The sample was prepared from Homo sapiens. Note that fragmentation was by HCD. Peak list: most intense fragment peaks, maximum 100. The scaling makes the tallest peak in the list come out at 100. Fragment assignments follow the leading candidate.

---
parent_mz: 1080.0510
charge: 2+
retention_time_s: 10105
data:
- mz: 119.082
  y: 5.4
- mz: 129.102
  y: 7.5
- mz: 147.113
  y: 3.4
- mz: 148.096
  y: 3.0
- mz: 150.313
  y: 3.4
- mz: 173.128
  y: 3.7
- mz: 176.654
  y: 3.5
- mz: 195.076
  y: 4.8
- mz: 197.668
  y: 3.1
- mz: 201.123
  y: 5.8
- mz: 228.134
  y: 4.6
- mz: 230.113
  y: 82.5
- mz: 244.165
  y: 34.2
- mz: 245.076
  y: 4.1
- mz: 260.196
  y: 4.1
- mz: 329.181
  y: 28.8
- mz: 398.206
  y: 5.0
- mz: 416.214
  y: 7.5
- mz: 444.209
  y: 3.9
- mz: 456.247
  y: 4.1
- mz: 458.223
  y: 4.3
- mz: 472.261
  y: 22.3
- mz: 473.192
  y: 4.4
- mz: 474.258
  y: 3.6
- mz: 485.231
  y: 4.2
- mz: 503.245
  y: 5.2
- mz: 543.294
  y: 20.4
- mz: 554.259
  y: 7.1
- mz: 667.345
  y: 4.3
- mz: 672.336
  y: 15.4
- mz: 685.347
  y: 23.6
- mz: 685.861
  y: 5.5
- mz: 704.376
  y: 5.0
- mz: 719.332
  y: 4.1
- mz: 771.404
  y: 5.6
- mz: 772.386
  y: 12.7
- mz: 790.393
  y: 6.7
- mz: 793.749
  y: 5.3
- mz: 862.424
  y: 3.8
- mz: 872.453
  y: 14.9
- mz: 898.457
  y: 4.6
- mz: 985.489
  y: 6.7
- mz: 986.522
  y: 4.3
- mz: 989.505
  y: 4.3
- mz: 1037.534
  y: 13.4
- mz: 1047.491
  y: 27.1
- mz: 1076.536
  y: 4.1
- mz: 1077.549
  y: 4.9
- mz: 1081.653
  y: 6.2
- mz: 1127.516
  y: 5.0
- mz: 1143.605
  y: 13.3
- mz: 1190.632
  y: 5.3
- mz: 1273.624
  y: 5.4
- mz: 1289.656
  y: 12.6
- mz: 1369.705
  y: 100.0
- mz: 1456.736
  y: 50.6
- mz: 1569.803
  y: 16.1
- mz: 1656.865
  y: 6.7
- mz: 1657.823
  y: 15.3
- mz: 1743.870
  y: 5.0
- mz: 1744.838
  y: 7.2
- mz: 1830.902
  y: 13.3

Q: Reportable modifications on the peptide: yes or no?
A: The answer is no.

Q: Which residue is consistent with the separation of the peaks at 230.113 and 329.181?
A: Gap of 99.068 observed, consistent with residue mass 99.068 for valine (V).

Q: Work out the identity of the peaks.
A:
y1	147.11
y2	244.17
y4	472.26
y5	543.29
y6	672.34
y7	771.40
y8	872.45
y11	1143.61
y13	1369.71
y13²⁺	685.35
y14	1456.74
y15	1569.80
y16	1656.87
y17	1743.87
y18	1830.90
b2	230.11
b3	329.18
b4	416.21
b5	503.25
b8	790.39
y1-H2O	129.10
b4-H2O	398.21
b5-H2O	485.23
b8-H2O	772.39
internal SL-CO	173.13
internal SL	201.12
internal QV	228.13

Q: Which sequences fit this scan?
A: TQVSSSLSPEGTLTVEAPMPK (firm, 99%)

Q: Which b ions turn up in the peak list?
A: b2, b3, b4, b5 and b8.